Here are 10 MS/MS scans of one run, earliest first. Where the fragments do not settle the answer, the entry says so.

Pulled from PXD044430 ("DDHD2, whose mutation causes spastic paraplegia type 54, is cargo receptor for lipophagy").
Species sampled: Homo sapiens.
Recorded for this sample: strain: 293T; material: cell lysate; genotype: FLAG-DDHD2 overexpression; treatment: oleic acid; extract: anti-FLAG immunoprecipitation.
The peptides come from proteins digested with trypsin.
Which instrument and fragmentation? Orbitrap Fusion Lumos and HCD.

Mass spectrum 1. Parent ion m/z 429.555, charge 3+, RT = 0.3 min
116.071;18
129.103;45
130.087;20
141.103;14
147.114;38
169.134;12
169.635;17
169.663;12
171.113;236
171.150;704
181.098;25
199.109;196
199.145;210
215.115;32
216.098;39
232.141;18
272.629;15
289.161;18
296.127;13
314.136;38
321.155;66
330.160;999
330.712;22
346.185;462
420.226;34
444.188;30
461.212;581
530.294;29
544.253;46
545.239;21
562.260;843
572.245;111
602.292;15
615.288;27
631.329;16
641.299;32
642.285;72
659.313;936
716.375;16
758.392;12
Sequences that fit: unidentified
Precursor neutral mass: 1285.643 Da

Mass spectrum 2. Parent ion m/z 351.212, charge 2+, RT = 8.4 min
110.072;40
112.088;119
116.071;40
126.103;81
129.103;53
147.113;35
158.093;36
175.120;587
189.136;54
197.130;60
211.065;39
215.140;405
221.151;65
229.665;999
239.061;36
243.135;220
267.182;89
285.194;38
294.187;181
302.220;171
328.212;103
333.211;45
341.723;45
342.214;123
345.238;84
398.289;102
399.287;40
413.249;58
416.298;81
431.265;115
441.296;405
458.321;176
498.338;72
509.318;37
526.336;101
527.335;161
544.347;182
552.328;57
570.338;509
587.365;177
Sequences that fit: unidentified
Precursor neutral mass: 700.409 Da

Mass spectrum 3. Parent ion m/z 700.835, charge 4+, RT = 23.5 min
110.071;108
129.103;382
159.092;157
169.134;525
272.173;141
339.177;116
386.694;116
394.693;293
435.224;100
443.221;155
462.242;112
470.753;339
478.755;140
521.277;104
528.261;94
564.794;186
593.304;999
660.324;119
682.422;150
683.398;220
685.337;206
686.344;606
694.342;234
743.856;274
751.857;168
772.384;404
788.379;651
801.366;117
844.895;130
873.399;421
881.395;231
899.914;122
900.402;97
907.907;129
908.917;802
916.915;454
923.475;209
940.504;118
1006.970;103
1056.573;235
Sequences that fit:
- LM[Oxidation]VHYQPVAGSDDWGSTPTEQGRPR	very strong
Calculated mass: 2799.3035 Da
Explained intensity: 63%
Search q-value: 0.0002
Precursor neutral mass: 2799.311 Da
Assigned peaks:
110.071;108 [imm. H]
129.103;382 [unknown]
159.092;157 [imm. W]
169.134;525 [unknown]
272.173;141 [y_2]
339.177;116 [unknown]
386.694;116 [unknown]
394.693;293 [b_6^2]
435.224;100 [unknown]
443.221;155 [b_7^2]
462.242;112 [y_8-NH3^2]
470.753;339 [y_8^2]
478.755;140 [unknown]
521.277;104 [y_9^2]
528.261;94 [VHYQ internal]
564.794;186 [y_10^2]
593.304;999 [y_11^2]
660.324;119 [b_5]
682.422;150 [unknown]
683.398;220 [unknown]
685.337;206 [unknown]
686.344;606 [y_12^2]
694.342;234 [unknown]
743.856;274 [y_13^2]
751.857;168 [unknown]
772.384;404 [unknown]
788.379;651 [b_6]
801.366;117 [y_14^2]
844.895;130 [y_15^2]
873.399;421 [y_16^2]
881.395;231 [unknown]
899.914;122 [y_17-H2O^2]
900.402;97 [y_17-NH3^2]
907.907;129 [unknown]
908.917;802 [y_17^2]
916.915;454 [unknown]
923.475;209 [y_8-NH3]
940.504;118 [y_8]
1006.970;103 [y_19^2]
1056.573;235 [unknown]

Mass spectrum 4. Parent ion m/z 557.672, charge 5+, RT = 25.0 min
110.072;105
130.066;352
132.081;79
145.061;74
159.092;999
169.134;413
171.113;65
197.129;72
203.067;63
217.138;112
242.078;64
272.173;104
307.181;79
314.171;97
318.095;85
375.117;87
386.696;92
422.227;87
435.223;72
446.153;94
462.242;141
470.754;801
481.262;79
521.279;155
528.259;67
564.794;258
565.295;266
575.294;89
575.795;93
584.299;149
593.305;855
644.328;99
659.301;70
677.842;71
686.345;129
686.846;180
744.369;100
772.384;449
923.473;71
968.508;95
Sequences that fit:
- LMVHYQPVAGSDDWGSTPTEQGRPR	very strong
Calculated mass: 2783.3086 Da
Explained intensity: 86%
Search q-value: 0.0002
Precursor neutral mass: 2783.324 Da
Assigned peaks:
110.072;105 [imm. H]
130.066;352 [unknown]
132.081;79 [unknown]
145.061;74 [GS internal]
159.092;999 [imm. W]
169.134;413 [PV-CO internal]
171.113;65 [VA internal]
197.129;72 [PV internal]
203.067;63 [SD internal]
217.138;112 [a_2]
242.078;64 [unknown]
272.173;104 [y_2]
307.181;79 [y_5^2]
314.171;97 [y_8^3]
318.095;85 [SDD internal]
375.117;87 [GSDD internal]
386.696;92 [b_6^2]
422.227;87 [y_7^2]
435.223;72 [b_7^2]
446.153;94 [unknown]
462.242;141 [y_8-NH3^2]
470.754;801 [y_8^2]
481.262;79 [b_4]
521.279;155 [y_9^2]
528.259;67 [VHYQ internal]
564.794;258 [y_10^2]
565.295;266 [y_10^2+i]
575.294;89 [unknown]
575.795;93 [unknown]
584.299;149 [y_11-H2O^2]
593.305;855 [y_11^2]
644.328;99 [b_5]
659.301;70 [unknown]
677.842;71 [unknown]
686.345;129 [y_12^2]
686.846;180 [y_12^2+i]
744.369;100 [unknown]
772.384;449 [b_6]
923.473;71 [y_8-NH3]
968.508;95 [b_8]

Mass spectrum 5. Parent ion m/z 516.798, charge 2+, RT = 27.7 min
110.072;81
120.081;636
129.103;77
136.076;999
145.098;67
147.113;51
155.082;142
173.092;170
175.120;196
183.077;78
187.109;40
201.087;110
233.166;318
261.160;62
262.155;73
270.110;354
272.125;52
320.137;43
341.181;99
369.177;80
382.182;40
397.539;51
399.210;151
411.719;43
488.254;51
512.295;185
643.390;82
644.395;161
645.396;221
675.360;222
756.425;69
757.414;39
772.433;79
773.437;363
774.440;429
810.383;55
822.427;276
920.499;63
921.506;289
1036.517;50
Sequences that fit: not identified
Precursor neutral mass: 1031.581 Da

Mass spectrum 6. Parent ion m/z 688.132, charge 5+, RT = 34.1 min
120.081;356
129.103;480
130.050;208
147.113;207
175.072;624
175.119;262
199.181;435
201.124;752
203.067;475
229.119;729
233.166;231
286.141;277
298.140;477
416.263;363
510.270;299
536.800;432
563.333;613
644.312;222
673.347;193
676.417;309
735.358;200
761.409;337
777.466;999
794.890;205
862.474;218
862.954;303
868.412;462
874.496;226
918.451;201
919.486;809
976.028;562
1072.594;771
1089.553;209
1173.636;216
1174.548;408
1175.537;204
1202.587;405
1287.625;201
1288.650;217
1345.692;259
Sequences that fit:
- DSLGDIDSEKDSLNIVM[Oxidation]DQGDTPTLEEDLKK	strong
Calculated mass: 3435.6087 Da
Explained intensity: 38%
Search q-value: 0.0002
Precursor neutral mass: 3435.624 Da
Assigned peaks:
120.081;356 [unknown]
129.103;480 [y_1-H2O]
130.050;208 [unknown]
147.113;207 [y_1]
175.072;624 [a_2]
175.119;262 [unknown]
199.181;435 [unknown]
201.124;752 [unknown]
203.067;475 [b_2]
229.119;729 [unknown]
233.166;231 [unknown]
286.141;277 [LGD internal]
298.140;477 [b_3-H2O]
416.263;363 [unknown]
510.270;299 [unknown]
536.800;432 [y_9^2]
563.333;613 [unknown]
644.312;222 [unknown]
673.347;193 [y_12^2]
676.417;309 [unknown]
735.358;200 [unknown]
761.409;337 [y_6]
777.466;999 [unknown]
794.890;205 [y_14^2]
862.474;218 [unknown]
862.954;303 [unknown]
868.412;462 [y_15^2]
874.496;226 [y_7]
918.451;201 [unknown]
919.486;809 [unknown]
976.028;562 [unknown]
1072.594;771 [y_9]
1089.553;209 [unknown]
1173.636;216 [y_10]
1174.548;408 [unknown]
1175.537;204 [unknown]
1202.587;405 [unknown]
1287.625;201 [unknown]
1288.650;217 [y_11]
1345.692;259 [y_12]

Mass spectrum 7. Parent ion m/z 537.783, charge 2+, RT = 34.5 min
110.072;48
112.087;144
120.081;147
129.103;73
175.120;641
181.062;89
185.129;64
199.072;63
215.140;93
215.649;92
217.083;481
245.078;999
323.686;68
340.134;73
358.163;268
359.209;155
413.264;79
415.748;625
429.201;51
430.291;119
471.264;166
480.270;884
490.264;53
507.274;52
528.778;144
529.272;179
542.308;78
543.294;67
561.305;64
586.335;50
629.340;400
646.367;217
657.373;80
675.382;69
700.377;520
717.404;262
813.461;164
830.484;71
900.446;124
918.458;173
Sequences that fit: not identified
Precursor neutral mass: 1073.551 Da

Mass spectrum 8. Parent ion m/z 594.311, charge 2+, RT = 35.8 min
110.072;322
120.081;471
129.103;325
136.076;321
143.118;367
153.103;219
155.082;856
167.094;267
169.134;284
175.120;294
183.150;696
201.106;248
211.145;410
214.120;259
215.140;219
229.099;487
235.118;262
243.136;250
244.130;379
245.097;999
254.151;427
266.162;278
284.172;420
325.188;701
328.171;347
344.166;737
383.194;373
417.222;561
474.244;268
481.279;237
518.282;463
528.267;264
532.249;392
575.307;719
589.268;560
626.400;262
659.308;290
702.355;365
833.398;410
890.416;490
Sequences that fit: none found
Precursor neutral mass: 1186.607 Da

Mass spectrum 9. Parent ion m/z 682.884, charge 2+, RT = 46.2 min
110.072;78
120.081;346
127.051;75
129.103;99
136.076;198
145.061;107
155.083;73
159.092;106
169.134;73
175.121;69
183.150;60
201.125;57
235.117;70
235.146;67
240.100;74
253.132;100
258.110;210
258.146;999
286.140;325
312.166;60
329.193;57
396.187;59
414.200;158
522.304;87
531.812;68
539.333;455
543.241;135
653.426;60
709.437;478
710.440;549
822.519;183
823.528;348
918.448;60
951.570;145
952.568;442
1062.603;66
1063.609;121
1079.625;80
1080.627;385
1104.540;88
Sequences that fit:
- AAAAEPPVIELGAR	weak
Precursor neutral mass: 1363.753 Da
Assigned peaks:
110.072;78 [unknown]
120.081;346 [unknown]
127.051;75 [unknown]
129.103;99 [unknown]
136.076;198 [unknown]
145.061;107 [unknown]
155.083;73 [unknown]
159.092;106 [unknown]
169.134;73 [unknown]
175.121;69 [y_1]
183.150;60 [unknown]
201.125;57 [unknown]
235.117;70 [unknown]
235.146;67 [unknown]
240.100;74 [unknown]
253.132;100 [unknown]
258.110;210 [unknown]
258.146;999 [unknown]
286.140;325 [unknown]
312.166;60 [unknown]
329.193;57 [unknown]
396.187;59 [b_5-H2O]
414.200;158 [b_5]
522.304;87 [unknown]
531.812;68 [unknown]
539.333;455 [unknown]
543.241;135 [unknown]
653.426;60 [unknown]
709.437;478 [unknown]
710.440;549 [unknown]
822.519;183 [unknown]
823.528;348 [unknown]
918.448;60 [unknown]
951.570;145 [y_9]
952.568;442 [unknown]
1062.603;66 [b_11]
1063.609;121 [unknown]
1079.625;80 [unknown]
1080.627;385 [unknown]
1104.540;88 [unknown]

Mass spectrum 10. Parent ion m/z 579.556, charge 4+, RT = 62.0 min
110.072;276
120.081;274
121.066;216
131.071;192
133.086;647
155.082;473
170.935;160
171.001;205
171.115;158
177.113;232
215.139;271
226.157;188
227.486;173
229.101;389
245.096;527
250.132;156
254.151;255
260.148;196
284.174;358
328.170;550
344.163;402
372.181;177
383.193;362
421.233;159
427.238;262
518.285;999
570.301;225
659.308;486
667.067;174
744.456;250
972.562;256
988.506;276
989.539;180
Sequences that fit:
- IEPMVVPGVEFEPM[Oxidation]LIPHHK	weak
- IEPM[Oxidation]VVPGVEFEPMLIPHHK	very weak
- IEPMVVP[Oxidation]GVEFEPMLIPHHK	very weak
Positional isomers that this scan does not fully resolve.
Precursor neutral mass: 2314.195 Da
Assigned peaks for the first candidate:
110.072;276 [imm. H]
120.081;274 [imm. F]
121.066;216 [unknown]
131.071;192 [unknown]
133.086;647 [unknown]
155.082;473 [unknown]
170.935;160 [unknown]
171.001;205 [unknown]
171.115;158 [unknown]
177.113;232 [unknown]
215.139;271 [a_2]
226.157;188 [unknown]
227.486;173 [unknown]
229.101;389 [unknown]
245.096;527 [unknown]
250.132;156 [unknown]
254.151;255 [VPG internal]
260.148;196 [unknown]
284.174;358 [y_2]
328.170;550 [PMV internal]
344.163;402 [unknown]
372.181;177 [PHH internal]
383.193;362 [PGVE internal]
421.233;159 [y_3]
427.238;262 [PMVV internal]
518.285;999 [y_4]
570.301;225 [b_5]
659.308;486 [PGVEFE internal]
667.067;174 [unknown]
744.456;250 [y_6]
972.562;256 [unknown]
988.506;276 [y_17^2]
989.539;180 [unknown]